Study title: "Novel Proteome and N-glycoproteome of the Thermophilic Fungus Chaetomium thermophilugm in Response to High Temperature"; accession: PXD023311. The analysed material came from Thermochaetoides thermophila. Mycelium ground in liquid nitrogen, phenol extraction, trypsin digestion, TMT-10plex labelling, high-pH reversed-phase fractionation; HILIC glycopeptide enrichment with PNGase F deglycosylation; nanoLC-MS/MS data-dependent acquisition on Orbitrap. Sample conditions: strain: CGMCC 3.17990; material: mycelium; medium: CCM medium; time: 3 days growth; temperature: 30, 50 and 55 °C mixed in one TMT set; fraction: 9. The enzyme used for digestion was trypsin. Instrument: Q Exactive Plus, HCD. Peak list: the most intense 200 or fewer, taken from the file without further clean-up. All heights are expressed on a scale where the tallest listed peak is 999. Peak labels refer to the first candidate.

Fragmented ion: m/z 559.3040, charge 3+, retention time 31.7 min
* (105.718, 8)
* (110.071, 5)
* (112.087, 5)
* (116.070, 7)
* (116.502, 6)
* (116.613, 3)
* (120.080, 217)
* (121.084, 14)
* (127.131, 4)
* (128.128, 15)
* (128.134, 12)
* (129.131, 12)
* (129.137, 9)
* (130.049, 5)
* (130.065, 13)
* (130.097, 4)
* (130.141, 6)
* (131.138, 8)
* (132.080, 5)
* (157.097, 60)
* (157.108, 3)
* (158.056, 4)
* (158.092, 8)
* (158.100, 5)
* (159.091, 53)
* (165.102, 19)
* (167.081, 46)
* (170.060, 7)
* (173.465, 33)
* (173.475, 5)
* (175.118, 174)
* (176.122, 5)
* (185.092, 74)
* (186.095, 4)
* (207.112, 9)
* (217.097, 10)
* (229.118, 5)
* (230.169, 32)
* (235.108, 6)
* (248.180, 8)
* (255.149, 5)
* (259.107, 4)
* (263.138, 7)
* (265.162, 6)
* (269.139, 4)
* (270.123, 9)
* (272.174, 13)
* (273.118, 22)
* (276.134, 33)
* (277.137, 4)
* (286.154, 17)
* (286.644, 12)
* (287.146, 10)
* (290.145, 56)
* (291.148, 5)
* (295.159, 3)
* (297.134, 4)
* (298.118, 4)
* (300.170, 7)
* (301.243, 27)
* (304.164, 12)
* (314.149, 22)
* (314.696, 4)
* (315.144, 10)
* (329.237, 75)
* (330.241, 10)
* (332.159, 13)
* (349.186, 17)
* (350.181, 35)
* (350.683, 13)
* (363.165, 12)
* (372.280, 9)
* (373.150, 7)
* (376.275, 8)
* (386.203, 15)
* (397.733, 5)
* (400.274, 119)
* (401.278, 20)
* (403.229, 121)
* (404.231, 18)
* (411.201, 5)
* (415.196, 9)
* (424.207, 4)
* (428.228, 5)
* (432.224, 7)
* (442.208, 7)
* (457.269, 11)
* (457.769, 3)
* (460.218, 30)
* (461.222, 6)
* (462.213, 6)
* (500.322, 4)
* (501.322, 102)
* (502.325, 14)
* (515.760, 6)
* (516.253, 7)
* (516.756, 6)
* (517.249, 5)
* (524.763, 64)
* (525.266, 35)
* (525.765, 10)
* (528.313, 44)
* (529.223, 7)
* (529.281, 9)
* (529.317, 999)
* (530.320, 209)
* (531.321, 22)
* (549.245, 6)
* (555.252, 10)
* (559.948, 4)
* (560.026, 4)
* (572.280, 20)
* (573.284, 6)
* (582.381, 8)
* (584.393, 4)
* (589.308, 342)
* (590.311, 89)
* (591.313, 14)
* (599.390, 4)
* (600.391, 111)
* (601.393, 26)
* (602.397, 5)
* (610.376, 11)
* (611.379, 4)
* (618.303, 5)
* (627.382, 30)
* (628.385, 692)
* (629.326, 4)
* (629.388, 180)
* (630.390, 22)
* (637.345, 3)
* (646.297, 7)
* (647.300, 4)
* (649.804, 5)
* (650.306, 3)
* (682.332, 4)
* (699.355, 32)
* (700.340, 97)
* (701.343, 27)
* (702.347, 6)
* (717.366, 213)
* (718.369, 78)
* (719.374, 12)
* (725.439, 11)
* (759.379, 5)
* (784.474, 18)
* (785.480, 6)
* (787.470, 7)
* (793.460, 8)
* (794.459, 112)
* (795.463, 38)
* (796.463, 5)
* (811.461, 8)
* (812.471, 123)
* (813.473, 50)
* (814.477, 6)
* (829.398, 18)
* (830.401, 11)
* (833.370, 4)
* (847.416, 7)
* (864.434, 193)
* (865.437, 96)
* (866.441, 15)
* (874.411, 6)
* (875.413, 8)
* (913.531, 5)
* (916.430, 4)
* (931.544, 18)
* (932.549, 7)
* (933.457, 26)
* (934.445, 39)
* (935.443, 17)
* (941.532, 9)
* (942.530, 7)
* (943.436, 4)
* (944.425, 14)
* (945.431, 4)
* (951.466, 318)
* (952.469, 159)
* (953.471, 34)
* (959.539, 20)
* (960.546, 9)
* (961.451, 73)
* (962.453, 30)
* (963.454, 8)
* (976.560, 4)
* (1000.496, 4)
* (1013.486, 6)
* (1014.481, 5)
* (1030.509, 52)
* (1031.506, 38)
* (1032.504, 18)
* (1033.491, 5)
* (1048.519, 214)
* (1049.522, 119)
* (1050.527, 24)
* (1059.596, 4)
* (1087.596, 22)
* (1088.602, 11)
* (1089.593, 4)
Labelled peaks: 175.118: y_1 +R | 290.145: y_2 +D | 403.229: y_3 +L | 589.308: y_4 +W | 295.159: y_4^2+ | 717.366: y_5 +Q | 864.434: y_6 +F | 951.466: y_7 +S | 1048.519: y_8 +P | 524.763: y_8^2+ | 329.237: b_1 +(+229.16)-V | 400.274: b_2 +A | 529.317: b_3 +E | 628.385: b_4 +V | 725.439: b_5 +P | 812.471: b_6 +S | 959.539: b_7 +F | 1087.596: b_8 +Q | 157.108: y_1-H2O | 158.092: y_1-NH3 | 273.118: y_2-NH3 | 386.203: y_3-NH3 | 572.280: y_4-NH3 | 286.154: y_4-H2O^2+ | 286.644: y_4-NH3^2+ | 699.355: y_5-H2O | 700.340: y_5-NH3 | 350.181: y_5-H2O^2+ | 847.416: y_6-NH3 | 424.207: y_6-NH3^2+ | 933.457: y_7-H2O | 934.445: y_7-NH3 | 1030.509: y_8-H2O | 515.760: y_8-H2O^2+ | 516.253: y_8-NH3^2+ | 610.376: b_4-H2O | 794.459: b_6-H2O | 941.532: b_7-H2O | 301.243: a_1 | 372.280: a_2 | 501.322: a_3 | 600.391: a_4 | 784.474: a_6 | 931.544: a_7 | 1059.596: a_8 | 157.097: PS-CO internal | 167.081: PS-H2O internal | 185.092: PS internal | 207.112: SF-CO internal | 217.097: SF-H2O internal | 229.118: EV internal | 235.108: SF internal | 272.174: WL-CO internal | 276.134: FQ internal | 300.170: WL internal | 314.149: PSF-H2O internal | 315.144: QW internal | 332.159: PSF internal | 363.165: SFQ internal | 415.196: WLD internal | 428.228: QWL internal | 460.218: PSFQ internal | 462.213: FQW internal | 549.245: SFQW internal | 646.297: PSFQW internal | 759.379: PSFQWL internal | 112.087: immonium R-NH3 | 120.080: immonium F | 159.091: immonium W | 230.169: whole tag | 127.131: tag reporter | 128.128: tag reporter | 128.134: tag reporter | 129.131: tag reporter | 129.137: tag reporter | 130.141: tag reporter | 131.138: tag reporter | 121.084: immonium F 13C | 176.122: y_1 13C | 186.095: PS internal 13C | 277.137: FQ internal 13C | 291.148: y_2 13C | 330.241: b_1 13C | 350.683: y_5-H2O^2+ 13C | 401.278: b_2 13C | 404.231: y_3 13C | 461.222: PSFQ internal 13C | 502.325: a_3 13C | 516.756: y_8-NH3^2+ 13C | 525.266: y_8^2+ 13C | 525.765: y_8^2+ 13C2 | 530.320: b_3 13C | 531.321: b_3 13C2 | 573.284: y_4-NH3 13C | 590.311: y_4 13C | 591.313: y_4 13C2 | 601.393: a_4 13C | 602.397: a_4 13C2 | 611.379: b_4-H2O 13C | 629.388: b_4 13C | 630.390: b_4 13C2 | 647.300: PSFQW internal 13C | 701.343: y_5-NH3 13C | 702.347: y_5-NH3 13C2 | 718.369: y_5 13C | 719.374: y_5 13C2 | 785.480: a_6 13C | 795.463: b_6-H2O 13C | 796.463: b_6-H2O 13C2 | 813.473: b_6 13C | 814.477: b_6 13C2 | 865.437: y_6 13C | 866.441: y_6 13C2 | 932.549: a_7 13C | 935.443: y_7-NH3 13C | 942.530: b_7-H2O 13C | 952.469: y_7 13C | 953.471: y_7 13C2 | 960.546: b_7 13C | 1031.506: y_8-H2O 13C | 1032.504: y_8-H2O 13C2 | 1049.522: y_8 13C | 1050.527: y_8 13C2 | 1088.602: b_8 13C
Match: (+229.16)-VAEVPSFQWLDR
Confidence: 99%
Chemical formula: C75[13C]4H119N18[15N]O21 | Monoisotopic mass: 1674.8932 Da | Mass error: -1.8 ppm | Species: Chaetomium thermophilum | Neutral mass: 1674.890 Da | Order not fixed by the main ion series: none